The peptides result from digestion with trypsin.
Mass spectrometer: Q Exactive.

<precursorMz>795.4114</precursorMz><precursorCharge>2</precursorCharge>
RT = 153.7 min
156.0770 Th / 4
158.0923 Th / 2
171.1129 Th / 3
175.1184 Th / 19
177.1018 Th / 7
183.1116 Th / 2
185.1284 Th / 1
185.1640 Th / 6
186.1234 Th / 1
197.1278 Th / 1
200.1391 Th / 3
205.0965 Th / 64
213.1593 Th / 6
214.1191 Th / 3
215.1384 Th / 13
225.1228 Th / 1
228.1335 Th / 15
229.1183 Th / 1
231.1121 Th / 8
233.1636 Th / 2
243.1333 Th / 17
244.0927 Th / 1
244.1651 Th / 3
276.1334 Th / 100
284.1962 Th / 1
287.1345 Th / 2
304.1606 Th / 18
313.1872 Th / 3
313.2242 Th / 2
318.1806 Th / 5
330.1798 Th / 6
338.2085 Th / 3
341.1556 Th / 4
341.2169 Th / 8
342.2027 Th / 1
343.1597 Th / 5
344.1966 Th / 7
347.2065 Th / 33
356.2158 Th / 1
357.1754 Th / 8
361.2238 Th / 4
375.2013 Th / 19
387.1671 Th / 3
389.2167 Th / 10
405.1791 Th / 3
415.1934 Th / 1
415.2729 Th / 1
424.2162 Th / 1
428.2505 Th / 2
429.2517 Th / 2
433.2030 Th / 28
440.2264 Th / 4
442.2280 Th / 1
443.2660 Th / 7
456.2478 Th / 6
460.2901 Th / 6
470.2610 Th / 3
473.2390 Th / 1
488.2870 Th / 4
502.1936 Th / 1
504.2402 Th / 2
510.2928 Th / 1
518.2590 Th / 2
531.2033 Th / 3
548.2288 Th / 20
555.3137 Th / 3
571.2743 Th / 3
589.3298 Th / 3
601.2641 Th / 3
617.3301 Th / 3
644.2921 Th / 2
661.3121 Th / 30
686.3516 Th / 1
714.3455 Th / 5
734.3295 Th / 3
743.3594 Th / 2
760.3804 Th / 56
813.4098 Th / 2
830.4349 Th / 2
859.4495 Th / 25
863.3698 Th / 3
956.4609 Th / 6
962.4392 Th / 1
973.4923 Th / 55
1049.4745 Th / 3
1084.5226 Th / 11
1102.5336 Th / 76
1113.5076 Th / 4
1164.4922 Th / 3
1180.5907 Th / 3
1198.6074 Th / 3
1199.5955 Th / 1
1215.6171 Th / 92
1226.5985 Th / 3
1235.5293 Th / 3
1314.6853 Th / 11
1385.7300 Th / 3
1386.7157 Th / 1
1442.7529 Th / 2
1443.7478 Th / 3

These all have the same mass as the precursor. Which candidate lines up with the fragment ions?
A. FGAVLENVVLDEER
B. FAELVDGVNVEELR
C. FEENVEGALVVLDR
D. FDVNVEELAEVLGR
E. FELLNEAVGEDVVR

Option: A; peptide: FGAVLENVVLDEER.

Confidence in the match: 99%
Annotated peaks:
y1-NH3	158.0923
int. AV	171.1129
y1	175.1184
a2	177.1018
int. VL-CO	185.1640
int. NV-CO	186.1234
b2	205.0965
int. VL	213.1593
int. NV	214.1191
int. LE-CO	215.1384
int. LE-H2O	225.1228
int. GAV	228.1335
int. LD	229.1183
int. LE	243.1333
int. EN	244.0927
b3	276.1334
int. AVL	284.1962
y2-NH3	287.1345
y2	304.1606
int. NVV	313.1872
int. GAVL	341.2169
int. VLE	342.2027
int. ENV	343.1597
a4	347.2065
int. LEN	357.1754
b4	375.2013
y3-H2O	415.1934
y3	433.2030
int. ENVV	442.2280
a5	460.2901
b5	488.2870
y4-NH3	531.2033
y4	548.2288
a6	589.3298
b6	617.3301
y5-NH3	644.2921
y5	661.3121
b7-NH3	714.3455
y6-NH3	743.3594
y6	760.3804
b8-NH3	813.4098
b8	830.4349
y7	859.4495
y8-NH3	956.4609
y8	973.4923
y9-H2O	1084.5226
y9	1102.5336
y10	1215.6171
y11	1314.6853
y12	1385.7300
y13	1442.7529
y13 M+1	1443.7478